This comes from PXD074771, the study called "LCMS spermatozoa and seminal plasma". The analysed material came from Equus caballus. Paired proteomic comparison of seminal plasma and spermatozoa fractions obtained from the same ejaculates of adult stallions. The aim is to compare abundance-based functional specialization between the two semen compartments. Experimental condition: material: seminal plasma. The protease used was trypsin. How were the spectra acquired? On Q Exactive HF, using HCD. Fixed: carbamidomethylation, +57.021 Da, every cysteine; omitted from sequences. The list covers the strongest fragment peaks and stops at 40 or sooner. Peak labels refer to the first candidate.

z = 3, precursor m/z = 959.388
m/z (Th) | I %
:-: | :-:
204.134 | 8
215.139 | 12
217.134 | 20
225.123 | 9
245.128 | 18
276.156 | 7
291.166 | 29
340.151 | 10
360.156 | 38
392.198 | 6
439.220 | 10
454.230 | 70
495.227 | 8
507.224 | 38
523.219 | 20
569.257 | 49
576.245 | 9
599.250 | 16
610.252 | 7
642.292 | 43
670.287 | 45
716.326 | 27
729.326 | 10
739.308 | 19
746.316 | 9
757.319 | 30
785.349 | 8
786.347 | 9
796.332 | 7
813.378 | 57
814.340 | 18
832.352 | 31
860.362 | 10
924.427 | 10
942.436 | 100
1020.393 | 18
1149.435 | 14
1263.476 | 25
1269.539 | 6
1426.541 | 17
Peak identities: 215.139 -> a2 | 225.123 -> b2-H2O | 276.156 -> y2 | 340.151 -> b3-H2O | 439.220 -> y3 | 599.250 -> y4 | 746.316 -> y5 | 785.349 -> b7 | 860.362 -> y6 | 1020.393 -> y7 | 1149.435 -> y8 | 1263.476 -> y9 | 1269.539 -> b12-H2O | 1426.541 -> y10
Shortlist:
1) ELDPVCASNAETYYNECNFCYEK 90%
Mods: only the fixed ones | Calculated monoisotopic mass: 2875.1411 Da | Intensity explained: 19% | Cleavages seen: 10 of 22 | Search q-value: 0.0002 | Neutral mass: 2875.142 Da